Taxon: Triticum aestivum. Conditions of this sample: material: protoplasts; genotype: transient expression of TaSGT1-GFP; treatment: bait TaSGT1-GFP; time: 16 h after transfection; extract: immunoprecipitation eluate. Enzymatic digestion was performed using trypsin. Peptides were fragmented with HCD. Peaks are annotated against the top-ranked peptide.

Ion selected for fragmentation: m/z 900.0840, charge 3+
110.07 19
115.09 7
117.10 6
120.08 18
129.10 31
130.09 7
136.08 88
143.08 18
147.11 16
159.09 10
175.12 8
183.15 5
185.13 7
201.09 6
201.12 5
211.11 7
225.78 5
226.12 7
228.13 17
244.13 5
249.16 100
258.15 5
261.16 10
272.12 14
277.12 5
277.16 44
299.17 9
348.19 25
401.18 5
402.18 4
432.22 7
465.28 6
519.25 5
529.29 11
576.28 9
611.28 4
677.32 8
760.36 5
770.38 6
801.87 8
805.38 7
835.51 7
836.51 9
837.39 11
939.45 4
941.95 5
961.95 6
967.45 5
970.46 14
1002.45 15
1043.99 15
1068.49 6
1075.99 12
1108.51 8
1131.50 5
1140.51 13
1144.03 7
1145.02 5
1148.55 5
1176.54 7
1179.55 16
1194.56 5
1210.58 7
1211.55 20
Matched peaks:
147.11: y1
261.16: y2
432.22: y4
519.25: y5
576.28: y6
677.32: y7
801.87: y14 2+
837.39: y15 2+
1002.45: y18 2+
1075.99: y19 2+
1140.51: y20 2+
1211.55: y22 2+
277.16: b2
348.19: b3
129.10: y1-H2O
130.09: y1-NH3
244.13: y2-NH3
760.36: y8-CH4SO
970.46: y18-CH4SO 2+
1043.99: y19-CH4SO 2+
1108.51: y20-CH4SO 2+
1131.50: y20-H2O 2+
1179.55: y22-CH4SO 2+
249.16: a2
115.09: AA-CO internal
143.08: AA internal
185.13: IA internal
201.09: AE internal
226.12: PQ internal
272.12: AAE internal
277.12: EF internal
529.29: FRPQ internal
120.08: imm F
136.08: imm Y
159.09: imm W
Match: YIAAEFGSWASFRPQYM(ox)TGSGNNK (confidence 99%)
Chemical formula: C121H172N32O37S; Calculated monoisotopic mass: 2697.2282 Da; Cleavages seen: 13 of 23; Order not fixed by the main ion series: Y1-I2, G7-W9, S11-M17, G21-N22